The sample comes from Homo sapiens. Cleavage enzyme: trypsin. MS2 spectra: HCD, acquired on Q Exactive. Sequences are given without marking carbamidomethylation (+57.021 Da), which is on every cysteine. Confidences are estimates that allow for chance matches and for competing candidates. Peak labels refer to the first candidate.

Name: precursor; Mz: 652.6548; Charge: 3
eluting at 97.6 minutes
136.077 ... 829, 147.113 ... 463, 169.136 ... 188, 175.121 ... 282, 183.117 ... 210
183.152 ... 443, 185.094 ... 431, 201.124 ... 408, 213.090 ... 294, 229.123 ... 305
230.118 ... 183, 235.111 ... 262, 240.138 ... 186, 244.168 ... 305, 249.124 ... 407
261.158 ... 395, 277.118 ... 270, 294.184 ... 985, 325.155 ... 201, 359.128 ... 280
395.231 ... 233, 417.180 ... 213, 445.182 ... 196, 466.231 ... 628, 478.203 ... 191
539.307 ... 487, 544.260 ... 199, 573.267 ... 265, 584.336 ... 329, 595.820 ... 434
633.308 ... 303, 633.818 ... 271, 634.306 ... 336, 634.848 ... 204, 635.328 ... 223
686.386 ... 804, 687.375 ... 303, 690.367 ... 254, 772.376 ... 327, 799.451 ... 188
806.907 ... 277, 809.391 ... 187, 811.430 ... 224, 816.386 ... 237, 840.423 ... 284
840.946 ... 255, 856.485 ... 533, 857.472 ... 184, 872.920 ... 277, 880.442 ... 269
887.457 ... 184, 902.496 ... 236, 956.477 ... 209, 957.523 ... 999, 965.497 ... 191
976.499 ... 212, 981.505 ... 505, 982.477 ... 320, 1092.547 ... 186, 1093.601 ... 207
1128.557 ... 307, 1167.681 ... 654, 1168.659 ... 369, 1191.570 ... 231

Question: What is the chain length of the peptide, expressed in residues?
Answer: Peptide length = 17 residues.

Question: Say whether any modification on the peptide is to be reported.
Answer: Modifications to report: none.

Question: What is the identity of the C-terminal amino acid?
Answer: Lysine, symbol K.

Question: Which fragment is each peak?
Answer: 147.113: y1 +K | 294.184: y2 +F | 395.231: y3 +T | 809.391: y7 | 880.442: y8 +A | 981.505: y9 +T | 1128.557: y10 +F | 633.308: y11²⁺ +H | 806.907: y14²⁺ +AYI | 213.090: b2 +DP | 185.094: a2 | 136.077: Y immonium

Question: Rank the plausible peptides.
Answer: DPMAYIHFTAEGEVTFK - 99%

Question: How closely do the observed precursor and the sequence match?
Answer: Calculation gives m/z 652.6451, hence an error of +14.8 ppm.

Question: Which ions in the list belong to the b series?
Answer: b2.

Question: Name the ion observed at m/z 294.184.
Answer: At m/z 294.184 the ion is y2, which denotes the last 2 residues (FK), charge 1+.

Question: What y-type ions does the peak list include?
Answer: y1, y2, y3, y7, y8, y9, y10, y11 and y14.